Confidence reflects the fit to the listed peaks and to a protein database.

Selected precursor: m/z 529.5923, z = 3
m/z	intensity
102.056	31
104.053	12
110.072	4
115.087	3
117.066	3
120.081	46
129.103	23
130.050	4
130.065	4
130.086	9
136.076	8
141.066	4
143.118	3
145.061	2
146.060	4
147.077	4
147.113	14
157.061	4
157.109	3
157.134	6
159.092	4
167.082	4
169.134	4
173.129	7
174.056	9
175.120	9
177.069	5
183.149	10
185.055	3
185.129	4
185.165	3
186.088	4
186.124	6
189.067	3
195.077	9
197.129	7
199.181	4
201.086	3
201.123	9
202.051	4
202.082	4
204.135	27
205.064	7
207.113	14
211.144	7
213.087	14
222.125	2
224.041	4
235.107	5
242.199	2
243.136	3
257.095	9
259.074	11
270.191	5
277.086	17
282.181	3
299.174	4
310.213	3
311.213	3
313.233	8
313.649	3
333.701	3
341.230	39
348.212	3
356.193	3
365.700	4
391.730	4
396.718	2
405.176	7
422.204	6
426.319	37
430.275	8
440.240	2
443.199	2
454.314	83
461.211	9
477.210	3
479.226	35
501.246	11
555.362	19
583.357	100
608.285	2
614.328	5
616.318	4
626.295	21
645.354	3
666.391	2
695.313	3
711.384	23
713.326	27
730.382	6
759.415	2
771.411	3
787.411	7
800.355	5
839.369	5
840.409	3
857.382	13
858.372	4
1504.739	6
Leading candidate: RLAIEM[Oxidation]GSSFGW[Dioxidation]GK [90%]
PTMs: oxidation on M6 and dioxidation on W12
Formula: C69H107N19O22S
Matched intensity: 70%
Taxon: Bacillus subtilis
Neutral mass: 1585.755 Da
Peak labels:
147.11 y1 +K
204.14 y2 +G
422.20 y3 +W[Dioxidation]
479.23 y4 +G
626.30 y5 +F
313.65 y5^2
713.33 y6 +S
800.36 y7 +S
857.38 y8 +G
270.19 b2 +RL
341.23 b3 +A
454.31 b4 +I
583.36 b5 +E
365.70 b6^2 +M[Oxidation]
787.41 b7 +G
129.10 y1-18
130.09 y1-17
186.12 y2-18
405.18 y3-17
695.31 y6-18
839.37 y8-18
666.39 b6-64
242.20 a2
313.23 a3
426.32 a4
555.36 a5
759.42 a7
117.07 GS-28 internal
145.06 GS internal
157.13 LA-28 internal
177.07 M[Oxidation]G-28 internal
185.13 LA internal
205.06 M[Oxidation]G internal
207.11 SF-28 internal
235.11 SF internal
243.14 IE internal
259.07 EM[Oxidation]-18 internal
277.09 EM[Oxidation] internal
461.21 AIEM[Oxidation] internal
102.06 immonium E
104.05 immonium M
120.08 immonium F
159.09 immonium W

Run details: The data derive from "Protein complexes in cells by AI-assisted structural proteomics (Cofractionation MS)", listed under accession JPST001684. The origin of the sample is Bacillus subtilis subsp. subtilis str. 168. Sample conditions: strain: 168. Enzyme used for proteolysis: trypsin. Acquired on Q Exactive.